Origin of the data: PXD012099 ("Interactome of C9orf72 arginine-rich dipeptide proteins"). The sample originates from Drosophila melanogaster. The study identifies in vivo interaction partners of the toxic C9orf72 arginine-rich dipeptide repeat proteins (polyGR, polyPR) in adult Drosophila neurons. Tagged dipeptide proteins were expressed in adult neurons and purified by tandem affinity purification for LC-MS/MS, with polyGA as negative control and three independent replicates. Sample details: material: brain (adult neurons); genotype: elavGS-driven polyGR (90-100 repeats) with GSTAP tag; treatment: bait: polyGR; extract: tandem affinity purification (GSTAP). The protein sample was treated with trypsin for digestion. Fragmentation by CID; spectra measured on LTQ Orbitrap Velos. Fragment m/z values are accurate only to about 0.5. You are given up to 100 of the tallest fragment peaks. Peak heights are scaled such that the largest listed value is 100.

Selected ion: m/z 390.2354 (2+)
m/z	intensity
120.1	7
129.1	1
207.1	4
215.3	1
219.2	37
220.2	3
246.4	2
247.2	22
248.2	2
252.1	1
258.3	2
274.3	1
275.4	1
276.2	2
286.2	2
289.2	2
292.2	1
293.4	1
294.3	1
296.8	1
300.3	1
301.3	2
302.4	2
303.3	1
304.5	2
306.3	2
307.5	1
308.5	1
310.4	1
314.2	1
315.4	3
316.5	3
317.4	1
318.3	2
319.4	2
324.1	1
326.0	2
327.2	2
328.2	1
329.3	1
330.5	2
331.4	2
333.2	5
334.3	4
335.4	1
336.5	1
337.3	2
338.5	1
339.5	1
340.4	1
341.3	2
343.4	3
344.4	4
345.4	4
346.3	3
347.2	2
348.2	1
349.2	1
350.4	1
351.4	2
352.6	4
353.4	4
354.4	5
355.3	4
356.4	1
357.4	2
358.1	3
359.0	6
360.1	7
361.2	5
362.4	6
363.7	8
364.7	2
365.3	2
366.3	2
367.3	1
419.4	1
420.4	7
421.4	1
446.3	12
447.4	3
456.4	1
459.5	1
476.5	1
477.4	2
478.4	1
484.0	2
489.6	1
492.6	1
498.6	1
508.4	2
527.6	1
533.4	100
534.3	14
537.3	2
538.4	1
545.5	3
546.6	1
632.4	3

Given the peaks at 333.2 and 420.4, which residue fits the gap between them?
Observed difference: 87.2. Matching residue: serine (S). Residue mass: 87.0.

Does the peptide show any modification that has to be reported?
No modifications to list.

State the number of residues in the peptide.
The peptide is 7 residues long.

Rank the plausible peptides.
FVLSSVK
Probability correct: 95%
Runners-up: n/a

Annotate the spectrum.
[(533.4, "y5"), (219.2, "a2"), (247.2, "b2"), (534.3, "b5"), (420.4, "y4"), (333.2, "y3"), (632.4, "y6"), (421.4, "y4 M+1")]

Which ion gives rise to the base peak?
Peak at m/z 533.4, assigned y5: the last 5 residues (LSSVK), charge 1+.

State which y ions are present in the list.
y3, y4, y5 and y6.

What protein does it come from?
FI20725p1 (CG15293-RA, I7CDY4), residues 327 to 333; it is shared, with other genes numbering 1.

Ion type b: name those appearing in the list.
b2 and b5.